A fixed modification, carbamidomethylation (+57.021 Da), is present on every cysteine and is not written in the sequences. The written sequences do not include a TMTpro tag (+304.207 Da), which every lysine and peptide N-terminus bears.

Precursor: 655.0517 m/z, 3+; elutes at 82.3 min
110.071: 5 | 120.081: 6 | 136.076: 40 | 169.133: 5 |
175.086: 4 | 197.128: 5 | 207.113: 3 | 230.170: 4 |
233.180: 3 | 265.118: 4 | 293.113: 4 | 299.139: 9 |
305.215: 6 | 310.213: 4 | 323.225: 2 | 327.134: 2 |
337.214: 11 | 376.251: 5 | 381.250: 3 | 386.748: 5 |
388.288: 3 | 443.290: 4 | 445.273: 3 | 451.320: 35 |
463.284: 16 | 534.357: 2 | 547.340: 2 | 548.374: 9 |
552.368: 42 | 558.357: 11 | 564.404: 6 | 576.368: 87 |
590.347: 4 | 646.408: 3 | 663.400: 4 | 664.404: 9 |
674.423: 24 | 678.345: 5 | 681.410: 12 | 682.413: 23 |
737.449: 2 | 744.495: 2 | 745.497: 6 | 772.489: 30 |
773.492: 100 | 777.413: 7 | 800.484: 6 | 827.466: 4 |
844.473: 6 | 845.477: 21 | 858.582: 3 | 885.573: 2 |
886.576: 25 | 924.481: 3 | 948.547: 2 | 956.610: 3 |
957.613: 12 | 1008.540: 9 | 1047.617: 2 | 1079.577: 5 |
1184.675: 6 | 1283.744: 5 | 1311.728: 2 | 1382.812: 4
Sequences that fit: {"ASIPVIAYYETK": "very strong"}
Formula: C80[13C]14H149N15[15N]4O25; Calculated monoisotopic mass: 1962.1323 Da; Error: +0.5 ppm; Intensity explained: 50%; Backbone bonds with an ion: 10 of 11; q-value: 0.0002; Taxon: Rattus norvegicus; Precursor neutral mass: 1962.133 Da
Peaks accounted for: 136.076 [imm(Y)], 169.133 [internal PV-CO], 197.128 [internal PV], 265.118 [internal YE-CO], 293.113 [internal YE], 299.139 [internal YY-CO], 305.215 [whole tag], 310.213 [internal IPV], 327.134 [internal YY], 376.251 [b1], 381.250 [internal PVIA], 445.273 [b2-H2O], 451.320 [y1], 463.284 [b2], 534.357 [y2-H2O], 548.374 [a3], 552.368 [y2], 558.357 [b3-H2O], 576.368 [b3], 663.400 [y3-H2O], 681.410 [y3], 744.495 [a5], 772.489 [b5], 844.473 [y4], 885.573 [b6], 956.610 [b7]

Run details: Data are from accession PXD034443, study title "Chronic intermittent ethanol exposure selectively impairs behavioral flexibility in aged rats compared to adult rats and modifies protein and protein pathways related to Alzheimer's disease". The sample comes from Rattus norvegicus. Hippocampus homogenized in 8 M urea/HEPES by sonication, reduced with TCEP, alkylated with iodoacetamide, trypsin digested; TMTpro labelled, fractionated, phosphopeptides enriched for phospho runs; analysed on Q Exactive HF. Sample conditions: material: hippocampus; time: aged (70 weeks old at start); tmt mix: ethanol gavage and water gavage rats; fraction: 12. Cleaved with trypsin. Data were collected on Q Exactive HF.